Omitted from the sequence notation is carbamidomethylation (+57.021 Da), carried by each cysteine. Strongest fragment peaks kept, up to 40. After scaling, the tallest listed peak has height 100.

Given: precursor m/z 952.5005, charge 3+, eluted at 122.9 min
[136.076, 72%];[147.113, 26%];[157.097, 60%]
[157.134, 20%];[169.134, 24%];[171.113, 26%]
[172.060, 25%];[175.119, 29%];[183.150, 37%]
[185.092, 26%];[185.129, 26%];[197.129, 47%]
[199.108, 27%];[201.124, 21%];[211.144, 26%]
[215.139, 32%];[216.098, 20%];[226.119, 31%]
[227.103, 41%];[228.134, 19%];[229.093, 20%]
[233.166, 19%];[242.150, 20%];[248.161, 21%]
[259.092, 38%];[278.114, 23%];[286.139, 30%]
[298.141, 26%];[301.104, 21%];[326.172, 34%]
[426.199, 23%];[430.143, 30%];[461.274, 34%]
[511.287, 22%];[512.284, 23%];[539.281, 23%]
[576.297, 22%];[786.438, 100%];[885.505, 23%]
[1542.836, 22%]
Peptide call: GVEITGFPEAQALGLEVFHAGTALKDGK
Assignment confidence: weak
Runners-up: none
Peak identities: 147.113 y1 | 157.097 b2 | 286.139 b3 | 539.281 b6-H2O | 1542.836 y15

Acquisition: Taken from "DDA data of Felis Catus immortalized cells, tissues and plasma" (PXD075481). The material is from Felis catus. Sample conditions: material: brain tissue; health: healthy. The enzyme used for digestion was trypsin. Fragmentation was carried out by HCD, with Q Exactive HF as the instrument.